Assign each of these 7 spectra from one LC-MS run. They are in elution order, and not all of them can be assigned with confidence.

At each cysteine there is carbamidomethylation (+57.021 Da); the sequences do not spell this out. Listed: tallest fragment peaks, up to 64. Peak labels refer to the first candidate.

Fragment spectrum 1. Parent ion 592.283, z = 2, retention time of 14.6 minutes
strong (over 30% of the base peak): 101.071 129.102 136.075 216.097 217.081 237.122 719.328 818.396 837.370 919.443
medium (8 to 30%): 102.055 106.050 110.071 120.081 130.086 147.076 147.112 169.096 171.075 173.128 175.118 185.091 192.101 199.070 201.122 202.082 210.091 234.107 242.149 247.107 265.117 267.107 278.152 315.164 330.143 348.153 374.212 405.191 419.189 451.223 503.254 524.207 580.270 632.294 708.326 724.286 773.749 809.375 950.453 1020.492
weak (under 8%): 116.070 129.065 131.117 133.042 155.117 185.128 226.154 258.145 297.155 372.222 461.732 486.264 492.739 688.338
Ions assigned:
175.12: y1 +R
374.21: y3 +AQ
503.25: y4 +E
632.29: y5 +E
719.33: y6 +S
818.40: y7 +V
919.44: y8 +T
1020.49: y9 +T
265.12: b2 +YT
451.22: y8-18^2+
247.11: b2-18
348.15: b3-18
237.12: a2
101.07: imm Q
102.06: imm E
136.08: imm Y
Putative peptide: YTTVSEEAQR
Reliability: 99%
Intensity explained: 41%
Observed mass: 1182.551 Da
Residues the ladder does not order: A8-Q9

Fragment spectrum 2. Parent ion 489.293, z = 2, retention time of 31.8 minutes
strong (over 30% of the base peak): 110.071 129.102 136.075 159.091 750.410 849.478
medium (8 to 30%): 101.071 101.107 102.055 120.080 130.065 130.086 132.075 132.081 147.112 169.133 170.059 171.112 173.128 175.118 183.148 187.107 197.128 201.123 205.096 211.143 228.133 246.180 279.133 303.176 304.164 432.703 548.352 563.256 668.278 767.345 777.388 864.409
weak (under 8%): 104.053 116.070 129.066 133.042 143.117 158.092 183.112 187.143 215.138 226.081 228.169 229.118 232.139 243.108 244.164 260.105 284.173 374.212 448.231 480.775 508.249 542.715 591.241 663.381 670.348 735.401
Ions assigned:
175.12: y1 +R
548.35: y4 +FLI
663.38: y5 +D
750.41: y6 +S
849.48: y7 +V
228.17: b2 +KV
158.09: y1-17
211.14: b2-17
101.11: a1
480.78: prec-17^2+
120.08: imm F
Putative peptide: KVSDFLIR
Reliability: 99%
Intensity explained: 24%
Observed mass: 976.571 Da
Residues the ladder does not order: F5-I7

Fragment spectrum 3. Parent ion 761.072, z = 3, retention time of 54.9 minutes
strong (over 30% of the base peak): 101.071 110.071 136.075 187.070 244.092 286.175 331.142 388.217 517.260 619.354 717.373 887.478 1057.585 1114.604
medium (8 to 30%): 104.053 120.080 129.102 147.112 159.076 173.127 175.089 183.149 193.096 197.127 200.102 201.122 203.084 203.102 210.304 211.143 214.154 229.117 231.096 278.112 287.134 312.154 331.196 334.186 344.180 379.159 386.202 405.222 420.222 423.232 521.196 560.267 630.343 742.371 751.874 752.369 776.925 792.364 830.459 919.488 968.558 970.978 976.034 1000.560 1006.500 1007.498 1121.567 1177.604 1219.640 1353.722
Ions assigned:
286.18: y3 +PLG
423.23: y4 +H
619.35: y6 +PV
968.56: y9 +HIV
1353.72: y12 +EQQ
919.49: y17^2+
976.03: y18^2+ +I
203.08: b2 +MA
331.14: b3 +Q
405.22: y4-18
175.09: a2
287.13: internal SAQ
334.19: internal PVH
386.20: internal SAQV
101.07: imm Q
104.05: imm M
110.07: imm H
Putative peptide: MAQISAQVVEQQHIVPVHPLG
Reliability: 90%
Intensity explained: 29%
Observed mass: 2280.194 Da
Residues the ladder does not order: M1-A2, S5-V9, E10-Q12, H13-V15, P16-V17, P19-G21

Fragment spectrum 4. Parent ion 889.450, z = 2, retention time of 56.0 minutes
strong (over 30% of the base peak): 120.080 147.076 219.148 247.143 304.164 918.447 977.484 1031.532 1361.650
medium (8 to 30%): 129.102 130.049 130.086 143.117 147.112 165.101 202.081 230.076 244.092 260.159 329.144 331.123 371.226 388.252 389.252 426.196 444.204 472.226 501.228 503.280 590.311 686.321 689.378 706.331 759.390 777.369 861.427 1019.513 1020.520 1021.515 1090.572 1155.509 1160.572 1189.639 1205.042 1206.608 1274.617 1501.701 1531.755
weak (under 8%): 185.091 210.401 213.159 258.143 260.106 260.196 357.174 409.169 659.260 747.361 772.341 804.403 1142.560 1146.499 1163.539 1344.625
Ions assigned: nothing assigned
Putative peptide: unassigned
Observed mass: 1776.885 Da

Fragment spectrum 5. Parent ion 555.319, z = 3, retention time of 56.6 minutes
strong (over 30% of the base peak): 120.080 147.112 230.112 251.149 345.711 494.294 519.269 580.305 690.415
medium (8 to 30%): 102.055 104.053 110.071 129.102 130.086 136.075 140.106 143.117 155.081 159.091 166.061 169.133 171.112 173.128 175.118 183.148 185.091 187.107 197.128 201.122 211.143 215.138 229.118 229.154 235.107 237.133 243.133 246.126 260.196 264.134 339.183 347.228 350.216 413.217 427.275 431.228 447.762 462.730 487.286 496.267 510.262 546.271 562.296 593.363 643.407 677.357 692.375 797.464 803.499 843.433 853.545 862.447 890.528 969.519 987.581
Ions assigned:
147.11: y1 +K
260.20: y2 +L
347.23: y3 +S
494.29: y4 +F
593.36: y5 +V
690.42: y6 +P
345.71: y6^2+
803.50: y7 +L
890.53: y8 +S
987.58: y9 +P
251.15: b2 +IH
350.22: b3 +V
580.31: b5 +TE
677.36: b6 +P
339.18: b6^2+
431.23: b8^2+ +PS
129.10: y1-18
130.09: y1-17
562.30: b5-18
843.43: b8-18
169.13: internal PV-28
173.13: internal VT-28
183.15: internal LP-28
185.09: internal PS
197.13: internal PV
201.12: internal VT
211.14: internal LP
235.11: internal FS
237.13: internal HV
102.06: imm E
110.07: imm H
120.08: imm F
Putative peptide: IHVTEPPSLPVFSLK
Reliability: 99%
Intensity explained: 63%
Observed mass: 1662.935 Da
Residues the ladder does not order: I1-H2, T4-E5

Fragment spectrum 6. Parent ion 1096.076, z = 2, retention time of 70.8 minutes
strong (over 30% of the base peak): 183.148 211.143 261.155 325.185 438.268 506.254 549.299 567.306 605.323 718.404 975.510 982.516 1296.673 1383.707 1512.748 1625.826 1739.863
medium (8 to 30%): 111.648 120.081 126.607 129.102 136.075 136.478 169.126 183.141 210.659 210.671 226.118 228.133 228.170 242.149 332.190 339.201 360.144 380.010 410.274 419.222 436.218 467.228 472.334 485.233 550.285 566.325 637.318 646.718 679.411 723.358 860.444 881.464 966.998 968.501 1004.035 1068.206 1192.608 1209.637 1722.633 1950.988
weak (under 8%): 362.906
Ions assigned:
261.16: y2 +NK
332.19: y3 +A
419.22: y4 +S
506.25: y5 +S
605.32: y6 +V
718.40: y7 +L
881.46: y8 +Y
1296.67: y12
1383.71: y13 +S
1512.75: y14 +E
1625.83: y15 +L
1739.86: y16 +N
975.51: y18^2+ +PL
242.15: b3 +GAI
339.20: b4 +P
566.33: b6 +LN
679.41: b7 +L
982.52: b10 +ESS
1209.64: b12 +NI
129.10: y1-18
967.00: y18-17^2+
549.30: b6-17
1192.61: b12-17
183.15: internal IP-28
211.14: internal IP
228.13: internal LN
325.19: internal PLN
438.27: internal IPLN
136.08: imm Y
Putative peptide: GAIPLNLESSNITYLVSSANK
Reliability: 90%
Intensity explained: 72%
Observed mass: 2190.137 Da
Residues the ladder does not order: G1-I3, N11-I12, N20-K21

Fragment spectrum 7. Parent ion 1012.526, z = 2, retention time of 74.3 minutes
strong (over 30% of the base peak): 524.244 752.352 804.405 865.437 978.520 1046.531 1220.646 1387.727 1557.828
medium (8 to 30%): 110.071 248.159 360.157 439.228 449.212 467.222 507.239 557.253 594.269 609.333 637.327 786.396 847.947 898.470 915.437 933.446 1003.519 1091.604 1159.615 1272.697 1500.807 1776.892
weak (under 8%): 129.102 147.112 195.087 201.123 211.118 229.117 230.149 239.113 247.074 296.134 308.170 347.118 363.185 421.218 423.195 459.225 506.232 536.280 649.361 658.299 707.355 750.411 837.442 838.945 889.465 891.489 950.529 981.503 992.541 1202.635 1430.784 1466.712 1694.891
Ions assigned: nothing assigned
Putative peptide: no reliable match
Observed mass: 2023.037 Da

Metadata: Sample origin: Actinia fragacea. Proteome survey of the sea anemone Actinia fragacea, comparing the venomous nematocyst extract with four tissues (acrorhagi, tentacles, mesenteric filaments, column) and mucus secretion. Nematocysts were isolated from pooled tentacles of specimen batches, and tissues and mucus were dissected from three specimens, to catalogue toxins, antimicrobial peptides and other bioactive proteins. Sample details: extract: SDT buffer protein extract, trypsin digest. The enzyme used for digestion was trypsin. Tandem mass spectra were obtained on Q Exactive HF.